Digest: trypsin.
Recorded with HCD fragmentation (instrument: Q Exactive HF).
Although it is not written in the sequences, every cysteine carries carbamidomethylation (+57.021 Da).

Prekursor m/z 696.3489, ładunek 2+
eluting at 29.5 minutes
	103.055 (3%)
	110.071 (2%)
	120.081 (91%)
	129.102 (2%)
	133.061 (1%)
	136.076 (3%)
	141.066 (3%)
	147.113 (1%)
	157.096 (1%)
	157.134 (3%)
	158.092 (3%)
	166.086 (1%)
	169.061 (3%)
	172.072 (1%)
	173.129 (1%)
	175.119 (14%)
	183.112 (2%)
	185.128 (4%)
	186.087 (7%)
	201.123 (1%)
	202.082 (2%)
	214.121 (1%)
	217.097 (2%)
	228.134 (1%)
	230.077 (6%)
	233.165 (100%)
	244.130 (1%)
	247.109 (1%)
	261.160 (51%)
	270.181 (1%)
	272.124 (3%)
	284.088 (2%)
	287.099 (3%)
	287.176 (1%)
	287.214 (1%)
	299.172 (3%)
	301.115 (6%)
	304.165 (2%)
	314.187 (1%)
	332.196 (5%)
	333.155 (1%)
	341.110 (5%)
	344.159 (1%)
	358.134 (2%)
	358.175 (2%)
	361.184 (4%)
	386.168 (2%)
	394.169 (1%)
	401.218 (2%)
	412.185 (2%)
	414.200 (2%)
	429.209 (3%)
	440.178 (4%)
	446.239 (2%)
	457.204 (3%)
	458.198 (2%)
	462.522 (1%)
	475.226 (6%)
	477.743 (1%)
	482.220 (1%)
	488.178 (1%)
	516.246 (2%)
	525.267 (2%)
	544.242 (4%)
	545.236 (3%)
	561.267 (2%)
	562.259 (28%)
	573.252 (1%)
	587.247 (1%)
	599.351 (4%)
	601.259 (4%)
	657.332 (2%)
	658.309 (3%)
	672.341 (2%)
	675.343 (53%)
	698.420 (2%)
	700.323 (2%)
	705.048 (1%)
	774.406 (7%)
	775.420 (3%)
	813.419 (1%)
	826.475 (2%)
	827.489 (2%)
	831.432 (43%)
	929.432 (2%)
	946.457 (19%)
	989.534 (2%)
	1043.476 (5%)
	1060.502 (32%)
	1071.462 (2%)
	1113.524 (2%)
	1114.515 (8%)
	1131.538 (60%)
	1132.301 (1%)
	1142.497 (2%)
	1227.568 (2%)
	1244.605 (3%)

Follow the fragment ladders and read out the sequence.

Converting the precursor at m/z 696.3489 (2+) to neutral mass gives 1390.683 Da.

y ladder, starting at 19.018 for water plus a proton, read from the C-terminus:
y1 175.119: +156.101 = R
y2 304.165: +129.046 = E
y3 361.184: +57.019 = G
y4 475.226: +114.042 = N
y5 562.259: +87.033 = S
y6 675.343: +113.084 = L/I
y7 774.406: +99.063 = V
y8 831.432: +57.026 = G
y9 946.457: +115.025 = D
y10 1060.502: +114.045 = N
y11 1131.538: +71.036 = A
What remains between the final y ion and the whole peptide (MH+)? 260.15 = a gap (could be F + L/I, in either order)

Reading from the N-terminal end, the b series starts at a proton (1.007):
b2 261.160: +260.153 = a gap (could be F + L/I, in either order)
b3 332.196: +71.036 = A
b4 446.239: +114.043 = N
b5 561.267: +115.028 = D

That gives [260.153 Da]ANDGVLSNGER; these steps do not settle the rest. Each L may be isoleucine.

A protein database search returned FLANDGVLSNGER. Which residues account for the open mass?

260.153 = FL (calculated 260.152)
Calculated mass 1390.684 Da; observed 1390.683 Da.

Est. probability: 0.99
Fragment matches: 120.081 -> imm(F) | 129.102 -> internal GV-CO | 157.096 -> internal GV | 157.134 -> internal LA-CO | 158.092 -> y1-NH3 | 172.072 -> internal NG | 173.129 -> internal LS-CO | 175.119 -> y1 | 183.112 -> internal LS-H2O | 185.128 -> internal LA | 186.087 -> internal AN | 201.123 -> internal LS | 202.082 -> internal SN | 230.077 -> internal ND | 233.165 -> a2 | 261.160 -> b2 | 270.181 -> internal GVL | 272.124 -> internal DGV | 287.099 -> internal NDG | 299.172 -> internal LAN | 301.115 -> internal AND | 304.165 -> y2 | 314.187 -> b3-H2O | 332.196 -> b3 | 344.159 -> y3-NH3 | 358.134 -> internal ANDG | 361.184 -> y3 | 386.168 -> internal NDGV | 414.200 -> internal LAND | 429.209 -> b4-NH3 | 446.239 -> b4 | 458.198 -> y4-NH3 | 475.226 -> y4 | 544.242 -> b5-NH3 | 545.236 -> y5-NH3 | 561.267 -> b5 | 562.259 -> y5 | 601.259 -> b6-NH3 | 657.332 -> y6-H2O | 658.309 -> y6-NH3 | 675.343 -> y6 | 700.323 -> b7-NH3 | 774.406 -> y7 | 813.419 -> b8-NH3 | 831.432 -> y8 | 929.432 -> y9-NH3 | 946.457 -> y9 | 1043.476 -> y10-NH3 | 1060.502 -> y10 | 1113.524 -> y11-H2O | 1114.515 -> y11-NH3 | 1131.538 -> y11